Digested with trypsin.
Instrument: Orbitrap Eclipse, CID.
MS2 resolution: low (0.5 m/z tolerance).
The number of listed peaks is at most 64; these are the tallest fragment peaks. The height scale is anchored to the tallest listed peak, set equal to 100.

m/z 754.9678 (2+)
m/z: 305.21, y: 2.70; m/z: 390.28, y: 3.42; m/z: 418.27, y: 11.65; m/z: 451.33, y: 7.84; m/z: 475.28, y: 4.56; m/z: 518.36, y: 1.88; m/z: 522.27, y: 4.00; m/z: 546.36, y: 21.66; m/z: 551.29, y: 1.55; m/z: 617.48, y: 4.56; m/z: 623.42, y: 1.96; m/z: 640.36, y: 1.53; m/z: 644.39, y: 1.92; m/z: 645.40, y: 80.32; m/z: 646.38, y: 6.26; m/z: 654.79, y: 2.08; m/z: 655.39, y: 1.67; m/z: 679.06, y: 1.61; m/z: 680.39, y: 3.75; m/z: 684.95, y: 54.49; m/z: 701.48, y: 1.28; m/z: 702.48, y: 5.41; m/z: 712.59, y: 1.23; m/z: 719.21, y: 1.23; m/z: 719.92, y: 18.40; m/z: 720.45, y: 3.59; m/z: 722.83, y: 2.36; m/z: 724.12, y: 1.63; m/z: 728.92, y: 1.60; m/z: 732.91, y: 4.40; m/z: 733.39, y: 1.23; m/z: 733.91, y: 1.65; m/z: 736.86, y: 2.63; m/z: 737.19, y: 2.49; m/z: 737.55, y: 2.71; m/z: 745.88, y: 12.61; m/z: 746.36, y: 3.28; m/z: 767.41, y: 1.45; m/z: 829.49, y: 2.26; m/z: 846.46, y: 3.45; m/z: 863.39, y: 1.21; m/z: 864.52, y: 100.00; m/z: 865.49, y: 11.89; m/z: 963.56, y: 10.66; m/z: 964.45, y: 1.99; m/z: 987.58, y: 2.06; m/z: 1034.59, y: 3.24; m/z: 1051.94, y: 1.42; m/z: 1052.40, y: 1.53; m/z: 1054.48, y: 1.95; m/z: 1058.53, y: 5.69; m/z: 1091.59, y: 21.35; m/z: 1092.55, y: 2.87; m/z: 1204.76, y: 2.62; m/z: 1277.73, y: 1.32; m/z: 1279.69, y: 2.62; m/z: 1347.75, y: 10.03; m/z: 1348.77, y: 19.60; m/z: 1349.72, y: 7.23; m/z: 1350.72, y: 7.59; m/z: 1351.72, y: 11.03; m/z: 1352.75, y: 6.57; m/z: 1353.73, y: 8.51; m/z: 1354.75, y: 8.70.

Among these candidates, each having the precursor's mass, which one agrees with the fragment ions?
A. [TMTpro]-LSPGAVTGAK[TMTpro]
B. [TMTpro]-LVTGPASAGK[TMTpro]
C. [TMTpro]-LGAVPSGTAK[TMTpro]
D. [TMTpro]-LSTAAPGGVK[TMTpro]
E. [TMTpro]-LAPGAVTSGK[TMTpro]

Answer C: [TMTpro]-LGAVPSGTAK[TMTpro].

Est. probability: 99%
What each peak is: 390.28 a1, 418.27 b1, 451.33 y1, 475.28 b2, 518.36 a3, 522.27 y2, 546.36 b3, 617.48 a4, 623.42 y3, 645.40 b4, 646.38 b4 M+1, 680.39 y4, 745.88 p-H2O^2, 829.49 b6, 846.46 y6-H2O, 864.52 y6, 865.49 y6 M+1, 963.56 y7, 964.45 y7 M+1, 987.58 b8, 1034.59 y8, 1058.53 b9, 1091.59 y9, 1092.55 y9 M+1